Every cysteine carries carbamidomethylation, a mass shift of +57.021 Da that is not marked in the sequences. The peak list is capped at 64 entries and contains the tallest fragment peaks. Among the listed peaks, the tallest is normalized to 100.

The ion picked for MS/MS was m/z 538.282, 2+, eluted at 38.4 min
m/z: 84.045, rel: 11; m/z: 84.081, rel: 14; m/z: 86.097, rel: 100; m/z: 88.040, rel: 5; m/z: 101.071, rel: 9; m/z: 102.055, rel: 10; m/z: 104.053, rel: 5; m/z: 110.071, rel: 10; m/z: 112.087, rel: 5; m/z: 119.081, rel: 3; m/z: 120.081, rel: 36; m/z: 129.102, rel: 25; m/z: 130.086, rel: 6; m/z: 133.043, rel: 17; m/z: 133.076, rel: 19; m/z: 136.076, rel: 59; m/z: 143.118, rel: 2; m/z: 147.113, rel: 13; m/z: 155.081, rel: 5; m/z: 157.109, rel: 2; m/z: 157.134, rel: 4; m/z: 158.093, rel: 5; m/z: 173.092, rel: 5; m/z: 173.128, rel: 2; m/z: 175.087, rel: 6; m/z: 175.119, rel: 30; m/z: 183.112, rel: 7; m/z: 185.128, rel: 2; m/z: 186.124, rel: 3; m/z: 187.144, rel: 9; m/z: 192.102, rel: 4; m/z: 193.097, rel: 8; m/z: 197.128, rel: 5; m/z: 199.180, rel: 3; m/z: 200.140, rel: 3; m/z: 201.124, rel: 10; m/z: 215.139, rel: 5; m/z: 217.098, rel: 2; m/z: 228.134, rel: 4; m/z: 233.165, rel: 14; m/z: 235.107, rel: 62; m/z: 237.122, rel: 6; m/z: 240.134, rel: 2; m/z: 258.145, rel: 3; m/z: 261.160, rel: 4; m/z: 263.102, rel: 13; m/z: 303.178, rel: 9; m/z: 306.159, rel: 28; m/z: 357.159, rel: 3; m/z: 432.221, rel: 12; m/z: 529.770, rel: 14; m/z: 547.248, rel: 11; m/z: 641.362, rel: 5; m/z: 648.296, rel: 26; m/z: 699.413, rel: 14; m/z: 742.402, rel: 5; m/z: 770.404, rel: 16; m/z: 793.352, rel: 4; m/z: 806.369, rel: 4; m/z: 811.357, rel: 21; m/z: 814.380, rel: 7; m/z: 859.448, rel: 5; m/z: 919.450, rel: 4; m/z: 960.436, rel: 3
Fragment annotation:
- 84.045: immonium E-H2O
- 86.097: immonium L/I
- 102.055: immonium E
- 104.053: immonium M
- 112.087: immonium R-NH3
- 157.109: y1-H2O+
- 158.093: y1-NH3+
- 175.119: y1+
- 306.159: y2+
- 529.770: p-NH3++
- 641.362: b5+
- 770.404: b6+
- 806.369: y6+
- 919.450: y7+
Proposed sequence: RLEIEEMR
Confidence: tentative
Competing matches: RIEIEEMR (tentative)
I/L variants: identical fragment masses.
Neutral mass: 1074.549 Da

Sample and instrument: In terms of species, the sample is from Giardia lamblia ATCC 50803. Sample conditions: material: trophozoite cells; medium: TYI-S-33; strain: WB-C6; genotype: parental, metronidazole sensitive. The proteins underwent trypsin digestion. Instrument: Q Exactive Plus, HCD.